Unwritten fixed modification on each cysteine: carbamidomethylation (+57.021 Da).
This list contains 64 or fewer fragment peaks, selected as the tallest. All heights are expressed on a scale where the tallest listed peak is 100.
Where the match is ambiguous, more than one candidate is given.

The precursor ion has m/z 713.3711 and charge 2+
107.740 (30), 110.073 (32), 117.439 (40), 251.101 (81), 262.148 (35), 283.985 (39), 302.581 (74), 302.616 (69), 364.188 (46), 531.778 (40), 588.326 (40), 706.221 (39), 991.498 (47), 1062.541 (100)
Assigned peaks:
- 991.50: y9
- 1062.54: y10 +A
- 531.78: y10(2+)
- 588.33: y11(2+) +I
- 251.10: b2 +SY
- 364.19: b3 +I
First choice: SYIASASQDKTVR
Confidence: highly likely
Alternatives: none
Monoisotopic mass: 1424.7260 Da
Precursor mass error: +1.2 ppm
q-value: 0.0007
Source protein: Protein transport protein SEC13 (ASPBRDRAFT_196966, A0A1L9UIG1)
Protein positions: 236-248
Order not fixed by the main ion series: S1-Y2, S5-R13

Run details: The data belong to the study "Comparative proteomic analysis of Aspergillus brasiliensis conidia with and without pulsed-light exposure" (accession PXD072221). Sample organism: Aspergillus brasiliensis CBS 101740. Sample conditions: strain: CBS 101740; material: conidia; treatment: untreated control; dose: 0 J/cm2. The protease used was trypsin. Instrument | Q Exactive HF.